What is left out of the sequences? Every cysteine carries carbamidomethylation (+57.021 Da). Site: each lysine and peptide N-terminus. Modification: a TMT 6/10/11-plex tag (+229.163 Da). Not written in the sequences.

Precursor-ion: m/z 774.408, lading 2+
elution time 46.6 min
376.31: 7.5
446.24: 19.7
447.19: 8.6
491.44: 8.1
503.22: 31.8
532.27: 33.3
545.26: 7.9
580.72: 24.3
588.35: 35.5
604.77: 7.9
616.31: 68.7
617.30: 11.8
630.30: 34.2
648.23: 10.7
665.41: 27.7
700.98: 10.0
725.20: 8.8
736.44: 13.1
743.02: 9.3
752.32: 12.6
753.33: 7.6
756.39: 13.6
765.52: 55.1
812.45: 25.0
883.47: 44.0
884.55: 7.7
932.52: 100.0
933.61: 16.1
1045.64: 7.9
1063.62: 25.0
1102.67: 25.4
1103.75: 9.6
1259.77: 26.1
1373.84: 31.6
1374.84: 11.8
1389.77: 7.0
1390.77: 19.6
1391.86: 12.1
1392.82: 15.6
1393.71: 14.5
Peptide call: SEGLPVAPFMDR
How sure: 99%
Modified residues: only the fixed ones; Calculated monoisotopic mass: 1546.8017 Da; Protein match: High affinity cGMP-specific 3',5'-cyclic phosphodiesterase 9A (PDE9A, O76083); Position in protein: 493-504; Organism: Homo sapiens
Fragment assignments: 932.52 = y8, 616.31 = b4, 765.52 = p-H2O++, 883.47 = b7, 588.35 = a4, 503.22 = b3, 1373.84 = b11, 665.41 = y5, 1102.67 = y10, 812.45 = b6, 446.24 = b2, 933.61 = y8 13C, 736.44 = y6, 1374.84 = b11 13C, 617.30 = b4 13C, 648.23 = y5-NH3, 1103.75 = y10 13C, 1045.64 = y9, 884.55 = b7 13C

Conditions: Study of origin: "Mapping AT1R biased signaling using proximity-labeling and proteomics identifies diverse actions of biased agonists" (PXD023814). Species of origin: Homo sapiens. Recorded for this sample: material: cells (streptavidin-enriched proximity-labeled proteins); genotype: doxycycline-inducible AT1R-APEX overexpression; extract: biotin-streptavidin enrichment; method: TMT multiplexed labeling, Orbitrap. Enzyme used for proteolysis: trypsin. The spectra were recorded with CID fragmentation. Fragments were measured at unit resolution, so match them within 0.5 m/z.